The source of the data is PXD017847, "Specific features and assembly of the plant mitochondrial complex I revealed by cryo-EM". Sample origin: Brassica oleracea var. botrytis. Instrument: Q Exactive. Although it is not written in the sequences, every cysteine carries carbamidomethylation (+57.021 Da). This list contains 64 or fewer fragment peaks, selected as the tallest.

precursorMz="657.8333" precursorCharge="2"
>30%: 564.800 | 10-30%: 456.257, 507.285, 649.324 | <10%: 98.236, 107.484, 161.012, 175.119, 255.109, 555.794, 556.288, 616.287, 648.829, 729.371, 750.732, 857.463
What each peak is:
175.119	y1
456.257	y4
616.287	y5
729.371	y6
857.463	y7
507.285	y8^2
564.800	y9^2
555.794	y9-H2O^2
556.288	y9-NH3^2
648.829	prec-H2O^2
649.324	prec-NH3^2
Potential peptides: {"ADDRKLCPPSR": 0.99}
Calculated monoisotopic mass: 1313.6510 Da; Error: +0.8 ppm; Explained intensity: 92%; Bonds covered: 7 of 10; Observed mass: 1313.652 Da